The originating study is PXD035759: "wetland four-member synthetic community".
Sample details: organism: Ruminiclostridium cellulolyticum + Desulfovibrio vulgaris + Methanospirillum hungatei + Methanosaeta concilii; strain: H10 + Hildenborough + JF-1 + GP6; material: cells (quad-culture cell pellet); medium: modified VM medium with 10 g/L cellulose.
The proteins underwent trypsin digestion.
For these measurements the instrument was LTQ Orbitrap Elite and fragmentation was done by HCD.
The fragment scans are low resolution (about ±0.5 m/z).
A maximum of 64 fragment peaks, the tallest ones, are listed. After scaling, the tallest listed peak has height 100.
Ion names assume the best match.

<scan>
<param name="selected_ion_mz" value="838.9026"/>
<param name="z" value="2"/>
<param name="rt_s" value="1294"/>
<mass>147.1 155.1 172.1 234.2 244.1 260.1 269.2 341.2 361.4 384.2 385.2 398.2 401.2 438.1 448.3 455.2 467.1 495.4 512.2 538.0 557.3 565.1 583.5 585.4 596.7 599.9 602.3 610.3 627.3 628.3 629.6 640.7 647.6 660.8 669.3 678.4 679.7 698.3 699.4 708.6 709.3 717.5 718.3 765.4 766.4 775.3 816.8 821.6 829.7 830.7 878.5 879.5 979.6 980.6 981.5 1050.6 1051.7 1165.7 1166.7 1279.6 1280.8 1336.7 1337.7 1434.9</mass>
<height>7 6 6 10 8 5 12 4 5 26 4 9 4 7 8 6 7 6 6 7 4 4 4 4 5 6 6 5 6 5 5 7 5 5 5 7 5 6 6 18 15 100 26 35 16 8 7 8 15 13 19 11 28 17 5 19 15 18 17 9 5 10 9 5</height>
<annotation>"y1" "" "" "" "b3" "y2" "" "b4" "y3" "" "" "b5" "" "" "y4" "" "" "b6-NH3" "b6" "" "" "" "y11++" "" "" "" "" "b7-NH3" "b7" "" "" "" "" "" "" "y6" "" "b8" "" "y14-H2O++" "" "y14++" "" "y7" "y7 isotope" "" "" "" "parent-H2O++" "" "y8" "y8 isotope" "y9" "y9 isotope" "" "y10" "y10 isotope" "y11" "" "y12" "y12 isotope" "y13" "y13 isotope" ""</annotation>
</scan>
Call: AGDPGNDATLSTESTIK
Assignment confidence: 99%
Runners-up: none in contention
Molecular formula: C68H113N19O30
Protein's organism: Ruminiclostridium cellulolyticum
Neutral mass: 1675.791 Da
Specificity: one end was not made by the enzyme